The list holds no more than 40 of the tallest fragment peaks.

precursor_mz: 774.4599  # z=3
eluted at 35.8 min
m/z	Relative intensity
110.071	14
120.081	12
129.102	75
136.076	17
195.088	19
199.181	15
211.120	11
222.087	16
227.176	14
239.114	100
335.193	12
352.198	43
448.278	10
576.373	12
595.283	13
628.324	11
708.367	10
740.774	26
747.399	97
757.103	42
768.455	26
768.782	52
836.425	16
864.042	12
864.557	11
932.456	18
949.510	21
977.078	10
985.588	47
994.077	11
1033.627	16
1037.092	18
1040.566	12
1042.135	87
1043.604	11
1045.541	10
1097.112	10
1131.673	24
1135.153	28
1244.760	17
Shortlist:
* THLNELQLKINEALKKLSTK - near certain
Modifications: none | Chemical formula: C103H181N29O31 | Theoretical neutral mass: 2320.3478 Da | Error: +4.3 ppm | Cleavages seen: 12 of 19 | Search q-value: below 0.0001 | Protein's organism: Akkermansia muciniphila
Marked peaks: 335.193 (y3), 448.278 (y4), 576.373 (y5), 1131.673 (y10), 1244.760 (y11), 864.042 (y15^2+), 985.588 (y17^2+), 1042.135 (y18^2+), 740.774 (y19^3+), 239.114 (b2), 352.198 (b3), 595.283 (b5), 708.367 (b6), 836.425 (b7), 949.510 (b8), 129.102 (y1-H2O), 977.078 (y17-NH3^2+), 211.120 (a2), 768.455 (prec-H2O^3+), 768.782 (prec-NH3^3+), 110.071 (imm(H))

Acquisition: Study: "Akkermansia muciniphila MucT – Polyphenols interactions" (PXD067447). Sample origin: Akkermansia muciniphila ATCC BAA-835. Proteins were cut into peptides with trypsin. Spectra from Orbitrap Exploris 480, fragmentation method HCD.